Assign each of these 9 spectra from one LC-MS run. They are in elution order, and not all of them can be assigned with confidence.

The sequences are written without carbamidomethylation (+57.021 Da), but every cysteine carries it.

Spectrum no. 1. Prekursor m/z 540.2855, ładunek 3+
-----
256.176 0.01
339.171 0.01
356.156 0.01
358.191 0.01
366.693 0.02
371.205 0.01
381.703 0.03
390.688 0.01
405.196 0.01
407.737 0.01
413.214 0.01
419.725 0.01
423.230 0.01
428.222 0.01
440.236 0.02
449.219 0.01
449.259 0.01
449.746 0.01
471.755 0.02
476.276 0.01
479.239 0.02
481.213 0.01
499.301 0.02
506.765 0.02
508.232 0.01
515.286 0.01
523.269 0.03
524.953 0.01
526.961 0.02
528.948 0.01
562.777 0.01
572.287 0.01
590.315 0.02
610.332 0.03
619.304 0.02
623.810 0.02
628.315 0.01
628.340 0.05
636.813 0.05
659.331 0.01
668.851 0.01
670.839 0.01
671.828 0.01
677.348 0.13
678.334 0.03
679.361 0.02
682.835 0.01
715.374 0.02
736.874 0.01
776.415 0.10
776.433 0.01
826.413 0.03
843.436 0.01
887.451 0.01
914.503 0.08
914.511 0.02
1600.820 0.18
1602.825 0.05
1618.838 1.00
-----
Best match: VRDKESQVSNELSK (near certain, 99%)
Modifications: none | Explained intensity: 67% | Order not fixed by the main ion series: V1-R2, L12-S13
Fragment ions:
| m/z | ion |
|---|---|
| 1618.838 | parent |
| 677.348 | y6 |
| 776.415 | y7 |
| 628.340 | b5 |
| 636.813 | b11++ |
| 610.332 | b5-H2O |
| 826.413 | b7-NH3 |
| 590.315 | y5 |
| 506.765 | b9-NH3++ |
| 715.374 | b6 |
| 471.755 | b8++ |
| 499.301 | b4 |
| 659.331 | y6-H2O |
| 843.436 | b7 |
| 358.191 | b6++ |
| 572.287 | b10++ |
| 339.171 | y6++ |
| 413.214 | b7-H2O++ |
| 476.276 | y4 |
| 887.451 | y8-NH3 |
| 256.176 | b2 |
| 736.874 | b13++ |
| 371.205 | b3 |

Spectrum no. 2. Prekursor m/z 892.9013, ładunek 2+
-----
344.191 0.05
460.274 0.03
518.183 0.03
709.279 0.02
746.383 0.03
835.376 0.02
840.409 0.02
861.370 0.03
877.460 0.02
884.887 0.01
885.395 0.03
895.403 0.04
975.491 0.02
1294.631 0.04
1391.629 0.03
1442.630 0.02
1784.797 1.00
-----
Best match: KNTPYAAQMAAEDCSK (very likely, 90%)
Modifications: only the fixed ones | Explained intensity: 79% | Order not fixed by the main ion series: K1-T3, P4-A7, Q8-A10, A11-D13, C14-K16
Fragment ions:
| m/z | ion |
|---|---|
| 1784.797 | parent |
| 344.191 | b3 |
| 746.383 | b7 |
| 1391.629 | b13 |
| 709.279 | y6 |

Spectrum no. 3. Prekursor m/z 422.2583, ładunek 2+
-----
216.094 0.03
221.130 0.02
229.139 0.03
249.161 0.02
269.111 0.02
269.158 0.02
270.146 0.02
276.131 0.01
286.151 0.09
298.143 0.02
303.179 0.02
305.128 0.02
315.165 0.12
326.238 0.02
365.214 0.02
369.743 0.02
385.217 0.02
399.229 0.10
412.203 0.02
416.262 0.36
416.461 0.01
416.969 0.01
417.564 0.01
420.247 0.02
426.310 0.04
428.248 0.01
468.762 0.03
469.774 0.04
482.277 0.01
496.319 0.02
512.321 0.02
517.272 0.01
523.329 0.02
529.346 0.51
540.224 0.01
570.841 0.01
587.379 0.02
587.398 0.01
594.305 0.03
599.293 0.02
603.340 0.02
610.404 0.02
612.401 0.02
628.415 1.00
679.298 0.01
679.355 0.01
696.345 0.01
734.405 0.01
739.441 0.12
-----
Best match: SQVLLGAR (near certain, 99%)
Modifications: none | Explained intensity: 78% | Order not fixed by the main ion series: S1-Q2, G6-R8
Fragment ions:
| m/z | ion |
|---|---|
| 628.415 | y6 |
| 529.346 | y5 |
| 416.262 | y4 |
| 315.165 | b3 |
| 739.441 | y7-NH3 |
| 399.229 | y4-NH3 |
| 286.151 | y3-NH3 |
| 216.094 | b2 |
| 298.143 | b3-NH3 |
| 512.321 | y5-NH3 |
| 303.179 | y3 |
| 523.329 | b5-H2O |
| 428.248 | b4 |

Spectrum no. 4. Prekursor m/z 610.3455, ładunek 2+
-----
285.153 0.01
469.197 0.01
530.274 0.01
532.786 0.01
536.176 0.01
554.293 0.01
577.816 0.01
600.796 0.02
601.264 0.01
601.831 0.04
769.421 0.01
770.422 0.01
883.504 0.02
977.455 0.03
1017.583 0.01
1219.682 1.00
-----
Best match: IREIQEIYR (toss-up, 60%); else anything else (toss-up, 40%)
Fragment ions:
| m/z | ion |
|---|---|
| 1219.682 | parent |
| 601.831 | parent-NH3++ |
| 769.421 | b6 |

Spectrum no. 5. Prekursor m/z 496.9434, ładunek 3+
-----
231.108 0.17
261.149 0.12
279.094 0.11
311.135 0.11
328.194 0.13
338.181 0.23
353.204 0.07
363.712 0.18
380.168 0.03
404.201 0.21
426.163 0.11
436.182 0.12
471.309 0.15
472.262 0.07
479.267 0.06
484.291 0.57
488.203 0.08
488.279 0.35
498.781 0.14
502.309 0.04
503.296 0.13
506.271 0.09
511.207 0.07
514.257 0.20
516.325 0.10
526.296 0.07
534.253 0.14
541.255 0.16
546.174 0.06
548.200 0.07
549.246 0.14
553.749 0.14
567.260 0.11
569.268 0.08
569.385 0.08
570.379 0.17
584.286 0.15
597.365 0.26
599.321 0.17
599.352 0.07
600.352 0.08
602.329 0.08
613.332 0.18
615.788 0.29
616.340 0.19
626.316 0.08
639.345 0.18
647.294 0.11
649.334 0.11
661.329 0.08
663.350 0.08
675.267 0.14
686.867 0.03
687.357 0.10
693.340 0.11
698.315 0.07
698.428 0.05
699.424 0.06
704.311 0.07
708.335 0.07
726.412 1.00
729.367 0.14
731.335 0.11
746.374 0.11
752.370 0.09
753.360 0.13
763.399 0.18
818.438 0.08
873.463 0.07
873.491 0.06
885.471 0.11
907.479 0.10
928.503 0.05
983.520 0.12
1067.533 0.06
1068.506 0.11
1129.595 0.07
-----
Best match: VIRDLEFQQVNK (near certain, 99%)
Modifications: none | Explained intensity: 35% | Order not fixed by the main ion series: V1-D4, V10-K12
Fragment ions:
| m/z | ion |
|---|---|
| 726.412 | b6 |
| 484.291 | b4 |
| 488.279 | y4 |
| 597.365 | b5 |
| 514.257 | int(RDLE) |
| 616.340 | y5 |
| 363.712 | b6++ |
| 763.399 | y6 |
| 599.321 | y5-NH3 |
| 983.520 | b8-H2O |
| 746.374 | y6-NH3 |
| 663.350 | b11-NH3++ |
| 1129.595 | b9 |
| 873.491 | b7 |
| 686.867 | y11-NH3++ |

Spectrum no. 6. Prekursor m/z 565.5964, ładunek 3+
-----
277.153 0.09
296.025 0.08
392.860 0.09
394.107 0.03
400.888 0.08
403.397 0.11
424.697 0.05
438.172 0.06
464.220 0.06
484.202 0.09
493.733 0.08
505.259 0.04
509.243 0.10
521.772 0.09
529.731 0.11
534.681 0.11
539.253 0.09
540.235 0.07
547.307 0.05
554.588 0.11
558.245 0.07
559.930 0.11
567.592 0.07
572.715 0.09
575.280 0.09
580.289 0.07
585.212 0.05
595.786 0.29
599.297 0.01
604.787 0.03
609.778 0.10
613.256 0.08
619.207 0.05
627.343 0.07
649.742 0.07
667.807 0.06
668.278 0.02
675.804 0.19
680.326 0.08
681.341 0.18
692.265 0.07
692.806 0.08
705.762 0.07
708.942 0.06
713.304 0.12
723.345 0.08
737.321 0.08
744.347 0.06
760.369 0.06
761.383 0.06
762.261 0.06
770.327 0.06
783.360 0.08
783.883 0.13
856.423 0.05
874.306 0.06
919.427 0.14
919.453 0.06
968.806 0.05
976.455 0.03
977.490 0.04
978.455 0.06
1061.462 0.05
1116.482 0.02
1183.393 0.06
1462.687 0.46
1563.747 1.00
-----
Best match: MTLCNVGHTTFGSNR (very likely, 90%)
Modifications: only the fixed ones | Explained intensity: 33% | Order not fixed by the main ion series: L3-V6, H8-T9, F11-R15
Fragment ions:
| m/z | ion |
|---|---|
| 1563.747 | y14 |
| 1462.687 | y13 |
| 681.341 | y6 |
| 919.427 | y8 |
| 559.930 | parent-NH3+++ |
| 723.345 | y13-NH3++ |
| 558.245 | b10++ |
| 580.289 | y5 |
| 976.455 | y9 |

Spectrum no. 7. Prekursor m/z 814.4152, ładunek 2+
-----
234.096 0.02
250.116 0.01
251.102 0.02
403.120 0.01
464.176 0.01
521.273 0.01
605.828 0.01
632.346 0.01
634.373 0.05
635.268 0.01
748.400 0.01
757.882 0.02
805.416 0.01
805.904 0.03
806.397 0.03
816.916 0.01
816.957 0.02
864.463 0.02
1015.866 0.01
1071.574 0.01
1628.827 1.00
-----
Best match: NYSGGAITTEFGVRR (toss-up, 60%); else anything else (toss-up, 40%)
Fragment ions:
| m/z | ion |
|---|---|
| 634.373 | y5 |
| 805.904 | parent-NH3++ |
| 864.463 | y7 |
| 632.346 | y12++ |
| 805.416 | parent-H2O++ |
| 250.116 | a2 |
| 748.400 | y14-H2O++ |

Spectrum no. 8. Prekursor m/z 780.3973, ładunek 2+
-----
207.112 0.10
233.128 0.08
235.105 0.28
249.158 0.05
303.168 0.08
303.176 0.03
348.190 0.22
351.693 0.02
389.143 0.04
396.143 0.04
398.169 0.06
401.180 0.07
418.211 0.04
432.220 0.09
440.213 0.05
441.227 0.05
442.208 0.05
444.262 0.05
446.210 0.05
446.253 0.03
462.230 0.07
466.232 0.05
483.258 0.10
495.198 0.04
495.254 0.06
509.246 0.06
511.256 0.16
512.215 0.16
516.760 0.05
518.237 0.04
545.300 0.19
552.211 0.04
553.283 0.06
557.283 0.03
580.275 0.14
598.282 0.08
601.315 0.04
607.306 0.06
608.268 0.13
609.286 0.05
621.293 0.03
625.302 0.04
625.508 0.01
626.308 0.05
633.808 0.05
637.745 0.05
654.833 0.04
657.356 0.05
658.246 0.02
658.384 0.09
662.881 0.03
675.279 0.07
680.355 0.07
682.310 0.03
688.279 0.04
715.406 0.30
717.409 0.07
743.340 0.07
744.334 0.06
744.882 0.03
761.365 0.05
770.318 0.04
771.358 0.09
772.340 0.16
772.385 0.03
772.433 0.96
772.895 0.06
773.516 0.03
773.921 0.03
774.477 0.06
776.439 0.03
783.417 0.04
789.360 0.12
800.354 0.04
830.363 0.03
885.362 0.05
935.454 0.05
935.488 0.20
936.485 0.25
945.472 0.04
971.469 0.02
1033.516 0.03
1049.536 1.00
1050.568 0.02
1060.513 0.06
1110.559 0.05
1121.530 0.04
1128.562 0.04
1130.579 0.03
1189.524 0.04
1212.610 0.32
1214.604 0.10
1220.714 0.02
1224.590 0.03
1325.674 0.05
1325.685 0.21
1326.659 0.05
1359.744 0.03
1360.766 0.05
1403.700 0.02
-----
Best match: AYLYNYGGLIEGAR (near certain, 99%)
Modifications: none | Explained intensity: 54% | Order not fixed by the main ion series: G12-R14
Fragment ions:
| m/z | ion |
|---|---|
| 1049.536 | y10 |
| 772.433 | y8 |
| 1212.610 | y11 |
| 715.406 | y7 |
| 235.105 | b2 |
| 348.190 | b3 |
| 1325.685 | y12 |
| 935.488 | y9 |
| 545.300 | y5 |
| 511.256 | b4 |
| 608.268 | b5-NH3 |
| 483.258 | a4 |
| 207.112 | a2 |
| 432.220 | y4 |
| 658.384 | y6 |
| 598.282 | y11-NH3++ |
| 516.760 | y10-NH3++ |
| 885.362 | b8-NH3 |
| 1110.559 | b10-H2O |
| 625.302 | b5 |
| 654.833 | y12-NH3++ |
| 1128.562 | b10 |
| 303.176 | y3 |
| 744.882 | y13++ |

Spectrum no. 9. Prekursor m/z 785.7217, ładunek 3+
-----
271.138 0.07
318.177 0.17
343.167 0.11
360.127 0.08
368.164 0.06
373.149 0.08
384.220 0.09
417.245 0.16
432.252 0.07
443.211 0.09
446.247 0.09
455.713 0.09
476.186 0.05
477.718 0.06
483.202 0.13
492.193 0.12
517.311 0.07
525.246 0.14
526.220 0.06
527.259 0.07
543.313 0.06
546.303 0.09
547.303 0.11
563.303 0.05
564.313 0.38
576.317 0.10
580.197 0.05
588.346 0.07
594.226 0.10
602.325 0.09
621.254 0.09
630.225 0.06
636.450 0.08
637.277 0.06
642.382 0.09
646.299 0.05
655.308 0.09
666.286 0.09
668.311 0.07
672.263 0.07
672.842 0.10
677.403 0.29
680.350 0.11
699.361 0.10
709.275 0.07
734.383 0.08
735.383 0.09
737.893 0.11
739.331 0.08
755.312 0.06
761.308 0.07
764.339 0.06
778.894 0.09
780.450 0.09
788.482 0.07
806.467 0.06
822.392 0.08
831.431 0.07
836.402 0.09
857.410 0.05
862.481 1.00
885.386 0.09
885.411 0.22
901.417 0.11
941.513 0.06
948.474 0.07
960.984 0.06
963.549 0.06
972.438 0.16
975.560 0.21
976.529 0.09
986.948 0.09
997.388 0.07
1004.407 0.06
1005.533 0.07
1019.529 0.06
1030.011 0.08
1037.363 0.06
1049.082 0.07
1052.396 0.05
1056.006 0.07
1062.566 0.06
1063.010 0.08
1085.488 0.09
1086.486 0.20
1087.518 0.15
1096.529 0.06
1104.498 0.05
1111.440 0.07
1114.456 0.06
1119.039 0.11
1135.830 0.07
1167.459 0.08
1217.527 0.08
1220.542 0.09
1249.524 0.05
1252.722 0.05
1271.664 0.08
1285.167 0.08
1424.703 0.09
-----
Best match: NVGIWDAESNMYLGQIFVNGK (near certain, 99%)
Modifications: none | Explained intensity: 34% | Order not fixed by the main ion series: N1-G3, W5-E8, G14-Q15, N19-K21
Fragment ions:
| m/z | ion |
|---|---|
| 862.481 | y8 |
| 564.313 | y5 |
| 677.403 | y6 |
| 885.411 | b8 |
| 975.560 | y9 |
| 1086.486 | b10 |
| 318.177 | y3 |
| 972.438 | b9 |
| 417.245 | y4 |
| 384.220 | b4 |
| 739.331 | b7-NH3 |
| 1217.527 | b11 |
| 373.149 | int(WDA) |
| 1063.010 | y19-NH3++ |
| 271.138 | b3 |
| 668.311 | b6-NH3 |
| 857.410 | a8 |

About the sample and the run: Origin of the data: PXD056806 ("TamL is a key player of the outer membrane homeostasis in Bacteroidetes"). Derived from Flavobacterium johnsoniae. The study asks what the TamA-like lipoprotein TamL does in the Bacteroidota Flavobacterium johnsoniae, using an IPTG-controlled TamL depletion strain. Cells were grown with IPTG (TamL expressed) or without it (TamL depleted), and outer membrane fractions and outer membrane vesicles were compared by label-free proteomics, with lipidomics and pull-downs as further analyses. For digestion, trypsin was used. The mass spectrometer was timsTOF Pro.